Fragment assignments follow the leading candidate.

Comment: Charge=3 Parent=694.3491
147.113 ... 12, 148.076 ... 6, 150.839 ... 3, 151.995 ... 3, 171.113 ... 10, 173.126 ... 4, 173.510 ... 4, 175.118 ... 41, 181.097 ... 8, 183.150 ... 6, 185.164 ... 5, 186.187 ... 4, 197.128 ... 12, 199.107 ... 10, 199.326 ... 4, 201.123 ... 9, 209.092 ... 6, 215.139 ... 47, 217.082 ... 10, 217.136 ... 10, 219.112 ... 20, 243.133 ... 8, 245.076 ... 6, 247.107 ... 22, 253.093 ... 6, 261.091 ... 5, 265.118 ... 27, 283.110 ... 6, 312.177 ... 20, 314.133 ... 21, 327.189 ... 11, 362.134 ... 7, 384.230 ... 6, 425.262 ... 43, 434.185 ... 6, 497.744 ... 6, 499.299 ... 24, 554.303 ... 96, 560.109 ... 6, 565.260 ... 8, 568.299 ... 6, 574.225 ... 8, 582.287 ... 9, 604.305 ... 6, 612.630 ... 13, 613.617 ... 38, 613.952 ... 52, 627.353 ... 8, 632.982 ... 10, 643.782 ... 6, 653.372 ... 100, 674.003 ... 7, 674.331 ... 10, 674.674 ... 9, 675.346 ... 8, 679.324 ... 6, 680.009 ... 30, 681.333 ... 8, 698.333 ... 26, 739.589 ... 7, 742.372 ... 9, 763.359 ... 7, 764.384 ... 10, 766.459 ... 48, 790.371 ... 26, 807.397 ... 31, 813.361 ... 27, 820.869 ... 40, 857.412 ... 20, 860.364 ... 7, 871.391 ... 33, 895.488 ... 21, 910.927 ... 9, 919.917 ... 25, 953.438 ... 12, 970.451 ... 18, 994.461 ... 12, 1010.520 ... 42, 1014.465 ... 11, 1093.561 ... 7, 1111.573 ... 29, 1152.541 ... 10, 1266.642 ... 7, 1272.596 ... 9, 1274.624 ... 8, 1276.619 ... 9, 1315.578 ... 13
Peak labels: 653.372: y5, 554.303: y4, 766.459: y6, 215.139: internal EL-CO, 425.262: y3, 1010.520: y8, 175.118: y1, 807.397: b7, 1111.573: y9, 265.118: internal TY, 790.371: b7-NH3, 247.107: internal TY-H2O, 895.488: y7, 312.177: y2, 970.451: b8, 1315.578: b11, 953.438: b8-NH3, 327.189: y5²⁺, 217.082: internal TD, 243.133: internal EL, 1274.624: y10, 1093.561: y9-H2O, 245.076: internal DE
Best candidate: (carb)-KGTYDKAYTDELVELHR
ID confidence: very high, 99%
Next best: none
PTMs: carbamylation on the N-terminus
Elemental formula: C91H141N25O31
Calculated monoisotopic mass: 2080.0225 Da
Backbone bonds with an ion: 10 of 16
Source protein: Protein ENL (MLLT1, Q03111)
Species: Homo sapiens
Precursor neutral mass: 2080.025 Da
Order not shown by the fragments: K1-A7

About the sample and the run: Taxonomy: Homo sapiens. Sample details: strain: LoVo. Protein digestion was performed with trypsin. Fragmentation | HCD.